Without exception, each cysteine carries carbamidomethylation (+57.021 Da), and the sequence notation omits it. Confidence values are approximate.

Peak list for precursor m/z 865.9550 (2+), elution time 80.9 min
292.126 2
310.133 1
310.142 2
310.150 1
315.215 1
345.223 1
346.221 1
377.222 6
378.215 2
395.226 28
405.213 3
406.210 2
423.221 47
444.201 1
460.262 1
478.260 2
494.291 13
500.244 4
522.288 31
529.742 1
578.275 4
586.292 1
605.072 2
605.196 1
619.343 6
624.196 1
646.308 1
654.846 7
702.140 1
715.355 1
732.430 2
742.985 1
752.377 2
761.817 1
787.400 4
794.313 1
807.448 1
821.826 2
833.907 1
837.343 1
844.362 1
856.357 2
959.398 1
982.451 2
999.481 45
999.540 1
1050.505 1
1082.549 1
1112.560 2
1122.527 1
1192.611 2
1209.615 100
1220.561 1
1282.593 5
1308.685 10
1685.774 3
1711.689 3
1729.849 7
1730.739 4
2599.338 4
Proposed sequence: (-17.03)-QPTIVPIPDNNVDIGR (confidence 0.90)
PTMs: cyclisation to pyroglutamate on the N-terminus | Molecular formula: C76H123N21O25 | Matched intensity: 79% | Bonds covered: 7 of 15
Annotation: 345.223 [y3]; 787.400 [y7]; 999.481 [y9]; 500.244 [y9++]; 1112.560 [y10]; 1209.615 [y11]; 1308.685 [y12]; 654.846 [y12++]; 310.142 [b3]; 423.221 [b4]; 522.288 [b5]; 619.343 [b6]; 732.430 [b7]; 982.451 [y9-NH3]; 292.126 [b3-H2O]; 405.213 [b4-H2O]; 395.226 [a4]; 494.291 [a5]

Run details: The protein sample was treated with trypsin for digestion. MS used: timsTOF Pro.